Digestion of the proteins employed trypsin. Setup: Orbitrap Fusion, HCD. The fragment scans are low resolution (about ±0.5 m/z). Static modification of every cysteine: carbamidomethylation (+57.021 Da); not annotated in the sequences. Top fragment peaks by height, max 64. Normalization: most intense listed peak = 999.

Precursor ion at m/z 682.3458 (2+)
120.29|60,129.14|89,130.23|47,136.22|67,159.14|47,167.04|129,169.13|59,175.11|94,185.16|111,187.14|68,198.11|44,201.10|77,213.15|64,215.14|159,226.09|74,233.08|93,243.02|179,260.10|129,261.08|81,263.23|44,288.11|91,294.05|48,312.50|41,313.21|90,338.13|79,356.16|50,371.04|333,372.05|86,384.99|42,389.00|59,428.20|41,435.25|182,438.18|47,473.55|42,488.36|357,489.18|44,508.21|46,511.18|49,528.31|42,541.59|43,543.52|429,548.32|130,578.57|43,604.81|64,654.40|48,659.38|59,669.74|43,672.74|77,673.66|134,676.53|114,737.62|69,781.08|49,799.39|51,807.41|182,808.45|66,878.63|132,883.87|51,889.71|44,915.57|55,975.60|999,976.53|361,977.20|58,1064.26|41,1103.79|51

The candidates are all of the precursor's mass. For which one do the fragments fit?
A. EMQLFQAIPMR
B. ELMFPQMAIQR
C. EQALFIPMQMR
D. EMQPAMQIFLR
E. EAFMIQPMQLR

D

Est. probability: 99%
Fragment annotation: 975.60 = y8 | 976.53 = y8 isotope | 488.36 = y8++ | 371.04 = b3-H2O | 807.41 = y6 | 435.25 = y3 | 243.02 = b2-H2O | 673.66 = p-H2O++ | 878.63 = y7 | 548.32 = y4 | 676.53 = y5 | 175.11 = y1 | 233.08 = a2 | 288.11 = y2 | 261.08 = b2 | 808.45 = y6 isotope | 659.38 = y5-NH3 | 389.00 = b3 | 799.39 = b7-NH3